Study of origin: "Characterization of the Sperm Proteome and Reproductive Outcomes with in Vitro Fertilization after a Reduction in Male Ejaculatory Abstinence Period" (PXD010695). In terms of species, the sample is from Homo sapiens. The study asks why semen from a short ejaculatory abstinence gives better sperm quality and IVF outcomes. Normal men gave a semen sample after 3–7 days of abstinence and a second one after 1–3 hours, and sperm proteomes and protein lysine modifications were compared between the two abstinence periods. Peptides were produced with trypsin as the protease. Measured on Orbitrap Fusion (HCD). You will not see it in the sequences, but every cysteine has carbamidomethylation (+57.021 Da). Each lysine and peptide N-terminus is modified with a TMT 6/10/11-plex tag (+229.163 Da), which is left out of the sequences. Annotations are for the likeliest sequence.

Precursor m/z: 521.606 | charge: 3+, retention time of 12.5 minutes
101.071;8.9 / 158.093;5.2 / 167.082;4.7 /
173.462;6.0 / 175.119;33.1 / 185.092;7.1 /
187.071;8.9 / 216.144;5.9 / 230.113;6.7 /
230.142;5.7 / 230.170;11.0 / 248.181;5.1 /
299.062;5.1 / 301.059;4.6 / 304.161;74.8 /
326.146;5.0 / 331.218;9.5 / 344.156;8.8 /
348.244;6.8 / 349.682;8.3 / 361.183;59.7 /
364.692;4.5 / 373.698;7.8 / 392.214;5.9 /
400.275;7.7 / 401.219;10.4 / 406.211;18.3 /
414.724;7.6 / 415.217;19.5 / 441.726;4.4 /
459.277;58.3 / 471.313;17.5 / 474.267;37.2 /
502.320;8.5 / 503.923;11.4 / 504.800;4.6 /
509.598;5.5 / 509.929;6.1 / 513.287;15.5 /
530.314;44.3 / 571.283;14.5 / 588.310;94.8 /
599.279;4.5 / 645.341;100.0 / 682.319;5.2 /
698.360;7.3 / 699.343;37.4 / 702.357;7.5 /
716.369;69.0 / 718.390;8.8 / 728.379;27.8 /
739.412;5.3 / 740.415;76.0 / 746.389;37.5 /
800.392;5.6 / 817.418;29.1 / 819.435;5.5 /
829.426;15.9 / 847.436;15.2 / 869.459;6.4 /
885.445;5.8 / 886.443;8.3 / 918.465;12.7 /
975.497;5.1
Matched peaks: {"immonium Q": 101.071, "y(1)-NH3": 158.093, "y(1)": 175.119, "internal AD": 187.071, "internal TQ": 230.113, "cleaved tag": 230.170, "y(2)": 304.161, "b(1)": 331.218, "y(3)-NH3": 344.156, "y(6)-H2O^2": 349.682, "y(3)": 361.183, "b(2)": 459.277, "y(4)": 474.267, "a(3)": 502.320, "b(3)-NH3": 513.287, "b(3)": 530.314, "y(5)-NH3": 571.283, "y(5)": 588.310, "b(4)": 645.341, "y(6)-H2O": 698.360, "y(6)-NH3": 699.343, "y(6)": 716.369, "a(5)": 718.390, "b(5)-H2O": 728.379, "b(5)": 746.389, "y(7)-NH3": 800.392, "y(7)": 817.418, "a(6)": 819.435, "b(6)-H2O": 829.426, "b(6)": 847.436, "y(8)": 918.465, "b(7)": 975.497}
Ranked matches:
  TQADTTQNLGER	99%
Modifications: only the fixed ones; Monoisotopic mass: 1561.7899 Da; Matched intensity: 74%; Backbone bonds with an ion: 11 of 11; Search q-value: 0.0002; Neutral mass: 1561.796 Da; Residues whose order the peaks leave open: none